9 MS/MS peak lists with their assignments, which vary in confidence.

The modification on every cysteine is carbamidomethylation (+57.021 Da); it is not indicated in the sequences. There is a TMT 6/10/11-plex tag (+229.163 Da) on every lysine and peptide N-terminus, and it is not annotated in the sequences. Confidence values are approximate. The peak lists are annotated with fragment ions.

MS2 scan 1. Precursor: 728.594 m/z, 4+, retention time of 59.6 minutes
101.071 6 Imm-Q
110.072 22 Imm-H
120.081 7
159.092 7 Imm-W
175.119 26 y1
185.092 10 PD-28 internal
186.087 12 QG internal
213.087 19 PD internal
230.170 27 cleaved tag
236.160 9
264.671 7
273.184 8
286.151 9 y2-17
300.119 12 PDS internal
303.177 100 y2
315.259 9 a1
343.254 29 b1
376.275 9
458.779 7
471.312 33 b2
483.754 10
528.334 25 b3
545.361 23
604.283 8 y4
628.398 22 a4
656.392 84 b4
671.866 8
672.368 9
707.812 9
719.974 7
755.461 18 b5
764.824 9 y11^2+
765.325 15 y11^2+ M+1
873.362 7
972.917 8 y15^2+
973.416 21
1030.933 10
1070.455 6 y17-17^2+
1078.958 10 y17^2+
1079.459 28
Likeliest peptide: IQGQVPDSLTDDREEEEHWDQR, very likely
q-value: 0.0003; Protein's organism: Mus musculus; Residues whose order the peaks leave open: P6-D7, S8-D11, D12-H18, W19-D20

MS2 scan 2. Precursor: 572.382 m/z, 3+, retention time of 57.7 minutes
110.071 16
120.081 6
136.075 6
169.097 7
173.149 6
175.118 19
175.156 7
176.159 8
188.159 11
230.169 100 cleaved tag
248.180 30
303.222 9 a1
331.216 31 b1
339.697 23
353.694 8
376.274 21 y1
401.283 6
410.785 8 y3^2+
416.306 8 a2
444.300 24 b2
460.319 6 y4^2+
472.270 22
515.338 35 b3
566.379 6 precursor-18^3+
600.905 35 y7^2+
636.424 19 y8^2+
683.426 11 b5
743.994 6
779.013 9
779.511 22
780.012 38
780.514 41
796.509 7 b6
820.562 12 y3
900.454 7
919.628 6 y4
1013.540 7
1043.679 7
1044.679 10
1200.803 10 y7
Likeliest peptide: TIAPALVSKK, near certain
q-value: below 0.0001; Residues whose order the peaks leave open: P4-A5, S8-K9

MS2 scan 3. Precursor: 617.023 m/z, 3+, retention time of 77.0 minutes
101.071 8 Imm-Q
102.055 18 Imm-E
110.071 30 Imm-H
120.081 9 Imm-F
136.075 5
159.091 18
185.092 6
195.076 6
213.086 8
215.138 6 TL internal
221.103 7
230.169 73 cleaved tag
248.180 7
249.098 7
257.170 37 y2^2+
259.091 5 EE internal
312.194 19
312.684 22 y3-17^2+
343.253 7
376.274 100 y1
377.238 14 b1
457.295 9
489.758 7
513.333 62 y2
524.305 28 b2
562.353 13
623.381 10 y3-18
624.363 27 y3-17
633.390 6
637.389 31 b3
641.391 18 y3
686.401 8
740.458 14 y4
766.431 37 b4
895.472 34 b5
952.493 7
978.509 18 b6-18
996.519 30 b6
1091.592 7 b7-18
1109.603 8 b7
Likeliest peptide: FFLEETLVQHK, near certain
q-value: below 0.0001; Protein's organism: Mus musculus; Residues whose order the peaks leave open: none

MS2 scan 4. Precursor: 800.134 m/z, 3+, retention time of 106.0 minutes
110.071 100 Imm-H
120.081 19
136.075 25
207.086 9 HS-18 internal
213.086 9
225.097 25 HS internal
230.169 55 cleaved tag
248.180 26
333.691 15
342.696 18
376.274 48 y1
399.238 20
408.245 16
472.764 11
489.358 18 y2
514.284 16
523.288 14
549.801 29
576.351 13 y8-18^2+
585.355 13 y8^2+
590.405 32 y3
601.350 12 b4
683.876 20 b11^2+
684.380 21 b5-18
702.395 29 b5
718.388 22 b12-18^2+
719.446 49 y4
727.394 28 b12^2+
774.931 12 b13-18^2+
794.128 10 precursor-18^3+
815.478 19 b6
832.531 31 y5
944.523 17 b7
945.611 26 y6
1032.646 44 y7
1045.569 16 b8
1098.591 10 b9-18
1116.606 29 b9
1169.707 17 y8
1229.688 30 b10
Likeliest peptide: AAQTTIETAIHSLIETLK, near certain
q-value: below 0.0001; Protein's organism: Mus musculus; Residues whose order the peaks leave open: A1-T4

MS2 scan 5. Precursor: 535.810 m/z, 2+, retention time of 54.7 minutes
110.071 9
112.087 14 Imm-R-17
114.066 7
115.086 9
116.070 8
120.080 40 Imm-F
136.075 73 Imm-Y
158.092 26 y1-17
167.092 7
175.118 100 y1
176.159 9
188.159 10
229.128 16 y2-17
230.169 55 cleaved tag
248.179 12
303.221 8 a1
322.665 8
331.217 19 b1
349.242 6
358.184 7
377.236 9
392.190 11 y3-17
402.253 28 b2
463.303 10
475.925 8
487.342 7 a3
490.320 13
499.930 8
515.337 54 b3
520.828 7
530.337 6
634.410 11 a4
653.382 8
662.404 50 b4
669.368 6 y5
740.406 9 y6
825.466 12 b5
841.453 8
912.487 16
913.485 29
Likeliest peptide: TALFYAR, near certain
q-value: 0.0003; Protein's organism: Mus musculus; Residues whose order the peaks leave open: none

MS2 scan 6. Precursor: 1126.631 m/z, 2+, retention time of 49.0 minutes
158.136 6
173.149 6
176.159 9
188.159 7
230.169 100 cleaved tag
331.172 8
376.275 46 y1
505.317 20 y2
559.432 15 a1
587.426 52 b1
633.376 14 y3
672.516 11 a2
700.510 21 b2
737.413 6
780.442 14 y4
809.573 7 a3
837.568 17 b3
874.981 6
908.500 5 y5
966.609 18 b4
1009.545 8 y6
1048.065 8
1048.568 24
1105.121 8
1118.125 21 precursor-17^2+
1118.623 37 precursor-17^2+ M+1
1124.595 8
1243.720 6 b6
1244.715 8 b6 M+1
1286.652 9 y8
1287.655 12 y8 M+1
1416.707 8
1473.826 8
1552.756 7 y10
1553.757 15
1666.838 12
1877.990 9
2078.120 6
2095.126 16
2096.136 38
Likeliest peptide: KLHEYNTQFQEK, near certain
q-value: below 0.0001; Protein's organism: Mus musculus; Residues whose order the peaks leave open: Y5-N6

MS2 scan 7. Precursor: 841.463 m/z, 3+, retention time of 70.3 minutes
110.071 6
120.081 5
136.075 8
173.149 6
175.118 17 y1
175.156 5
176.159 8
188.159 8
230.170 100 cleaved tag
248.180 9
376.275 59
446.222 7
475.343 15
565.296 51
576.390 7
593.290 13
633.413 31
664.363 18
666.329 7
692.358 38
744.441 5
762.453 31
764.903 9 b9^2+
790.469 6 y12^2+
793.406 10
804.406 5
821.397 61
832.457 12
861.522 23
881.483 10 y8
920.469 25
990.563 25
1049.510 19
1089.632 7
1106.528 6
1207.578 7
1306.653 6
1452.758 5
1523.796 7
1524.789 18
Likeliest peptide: WGPEEDKVELPPAELAQR, toss-up

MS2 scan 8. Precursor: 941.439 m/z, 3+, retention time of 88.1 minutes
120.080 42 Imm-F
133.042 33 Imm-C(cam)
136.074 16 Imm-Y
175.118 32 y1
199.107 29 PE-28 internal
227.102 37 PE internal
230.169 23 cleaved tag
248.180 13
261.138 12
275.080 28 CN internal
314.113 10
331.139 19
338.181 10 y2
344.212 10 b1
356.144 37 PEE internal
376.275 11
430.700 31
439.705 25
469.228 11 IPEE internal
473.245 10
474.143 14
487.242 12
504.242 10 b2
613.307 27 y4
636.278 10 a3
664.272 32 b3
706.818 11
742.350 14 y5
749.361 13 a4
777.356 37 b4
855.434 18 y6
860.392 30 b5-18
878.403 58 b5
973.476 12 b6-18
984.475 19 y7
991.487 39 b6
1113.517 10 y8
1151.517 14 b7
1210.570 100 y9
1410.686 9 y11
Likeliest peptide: NCCLTLCNFSIPEELEFQYR, near certain
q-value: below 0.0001; Protein's organism: Mus musculus; Residues whose order the peaks leave open: N8-F9, S10-I11, F17-Q18

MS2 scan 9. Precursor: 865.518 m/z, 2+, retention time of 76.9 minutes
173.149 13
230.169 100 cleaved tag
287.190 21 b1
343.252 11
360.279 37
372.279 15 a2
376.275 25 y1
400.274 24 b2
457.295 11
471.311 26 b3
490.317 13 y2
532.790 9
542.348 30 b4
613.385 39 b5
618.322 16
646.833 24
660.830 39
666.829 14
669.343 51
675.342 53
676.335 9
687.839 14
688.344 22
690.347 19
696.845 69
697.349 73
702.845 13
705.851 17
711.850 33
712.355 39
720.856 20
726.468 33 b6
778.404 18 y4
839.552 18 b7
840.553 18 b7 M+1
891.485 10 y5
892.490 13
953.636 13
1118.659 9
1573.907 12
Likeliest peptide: GLAAALLLCQNK, near certain
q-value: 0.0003; Protein's organism: Mus musculus; Residues whose order the peaks leave open: C9-Q10

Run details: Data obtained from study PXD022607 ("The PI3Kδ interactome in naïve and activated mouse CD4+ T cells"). Material from Mus musculus was analysed. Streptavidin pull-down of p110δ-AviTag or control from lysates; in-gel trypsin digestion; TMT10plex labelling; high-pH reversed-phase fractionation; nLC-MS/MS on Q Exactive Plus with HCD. Sample conditions: material: CD4+ T cell blasts; extract: streptavidin affinity purification; mixed: p110δ-AviTag vs control pull-down, unstimulated vs TCR-stimulated. The digest was prepared with trypsin. Instrument: Q Exactive Plus (fragmentation by HCD).